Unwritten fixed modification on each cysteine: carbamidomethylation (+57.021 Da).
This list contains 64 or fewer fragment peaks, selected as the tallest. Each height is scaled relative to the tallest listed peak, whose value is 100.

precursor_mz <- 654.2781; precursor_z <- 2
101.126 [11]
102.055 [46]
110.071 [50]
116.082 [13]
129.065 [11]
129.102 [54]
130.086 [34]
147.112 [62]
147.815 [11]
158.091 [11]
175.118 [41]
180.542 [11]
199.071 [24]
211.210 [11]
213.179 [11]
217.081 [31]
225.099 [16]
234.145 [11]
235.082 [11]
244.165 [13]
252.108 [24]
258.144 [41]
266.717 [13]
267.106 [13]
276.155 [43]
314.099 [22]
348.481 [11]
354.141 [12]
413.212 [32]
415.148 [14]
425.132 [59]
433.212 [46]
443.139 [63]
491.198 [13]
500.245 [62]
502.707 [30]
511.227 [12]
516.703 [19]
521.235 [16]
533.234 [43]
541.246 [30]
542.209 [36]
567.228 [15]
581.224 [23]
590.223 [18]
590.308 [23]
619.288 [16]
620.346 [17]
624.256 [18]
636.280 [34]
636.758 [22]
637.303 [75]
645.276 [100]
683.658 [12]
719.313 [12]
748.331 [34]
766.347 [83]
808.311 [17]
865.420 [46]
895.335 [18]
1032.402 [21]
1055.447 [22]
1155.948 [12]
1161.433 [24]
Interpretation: [-17.0265]-QDSEVEHSHEK
Confidence: very strong
Explained intensity: 71%
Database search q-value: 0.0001
Protein: PrpF protein (Mp_3g18680, A0AAF6B2A2)
Precursor neutral mass: 1306.542 Da
Residues the ladder does not order: Q1-D2
What each peak is: imm. E = 102.055, imm. H = 110.071, y1-18 = 129.102, y1-17 = 130.086, y1 = 147.112, a2 = 199.071, int(SE) = 217.081, int(HS) = 225.099, y2-18 = 258.144, int(EH) = 267.106, y2 = 276.155, b3 = 314.099, int(EHS) = 354.141, y3 = 413.212, a4 = 415.148, b4-18 = 425.132, y7^2 = 433.212, b4 = 443.139, int(EHSH) = 491.198, y4 = 500.245, b9^2 = 516.703, y9^2 = 541.246, b5 = 542.209, b10^2 = 581.224, y5-18 = 619.288, y5 = 637.303, precursor-18^2 = 645.276, y6-18 = 748.331, y6 = 766.347, b7 = 808.311, y7 = 865.420, b8 = 895.335, b9 = 1032.402, b10 = 1161.433

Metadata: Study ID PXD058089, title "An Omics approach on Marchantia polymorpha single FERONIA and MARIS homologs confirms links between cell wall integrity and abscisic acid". Derived from Marchantia polymorpha. Experimental condition: run type: fraction series; material: thallus with rhizoids; pooled conditions: Tak-1, Tak-2, Mpfer-1, Mpmri-1; extract: strong cation exchange fractionation; fraction: SCX fraction 7. Digestion: trypsin. Instrument and fragmentation method: Q Exactive Plus, HCD.